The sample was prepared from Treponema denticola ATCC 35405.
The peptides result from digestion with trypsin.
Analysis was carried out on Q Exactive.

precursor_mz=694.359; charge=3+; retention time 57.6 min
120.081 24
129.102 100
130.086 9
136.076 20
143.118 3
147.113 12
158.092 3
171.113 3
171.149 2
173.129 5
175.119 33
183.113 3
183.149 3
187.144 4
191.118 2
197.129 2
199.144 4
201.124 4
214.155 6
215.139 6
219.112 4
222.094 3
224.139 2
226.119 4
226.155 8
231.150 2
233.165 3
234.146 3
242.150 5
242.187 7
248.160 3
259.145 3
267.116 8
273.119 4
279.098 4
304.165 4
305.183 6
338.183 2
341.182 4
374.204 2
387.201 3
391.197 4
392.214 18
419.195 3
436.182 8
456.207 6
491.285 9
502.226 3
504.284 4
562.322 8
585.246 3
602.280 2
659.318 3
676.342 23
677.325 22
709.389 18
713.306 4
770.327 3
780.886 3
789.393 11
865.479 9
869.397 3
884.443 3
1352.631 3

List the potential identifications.
LKFDPKDDEQGVFAVSGTK
Confidence: 0.99

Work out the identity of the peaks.
y(1)-H2O = 129.102 | immonium F = 120.081 | y(4) = 392.214 | y(7) = 709.389 | y(1) = 147.113 | y(15)(2+) = 789.393 | y(9) = 865.479 | y(1)-NH3 = 130.086 | y(5) = 491.285 | y(6) = 562.322 | b(2) = 242.187 | internal DPKD = 456.207 | y(3) = 305.183 | internal GVF = 304.165 | internal KFD = 391.197 | internal DPK = 341.182 | internal PKDDEQ = 713.306 | b(4) = 504.284 | y(2) = 248.160 | y(13) = 1352.631 | y(15)-NH3(2+) = 780.886 | y(4)-H2O = 374.204

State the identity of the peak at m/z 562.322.
You are looking at y(6) at m/z 562.322, which corresponds to the last 6 residues (AVSGTK), charge 1+.

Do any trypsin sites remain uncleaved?
Yes; the enzyme missed 2, after K2 and K6.

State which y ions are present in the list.
y1, y2, y3, y4, y5, y6, y7, y9, y13 and y15.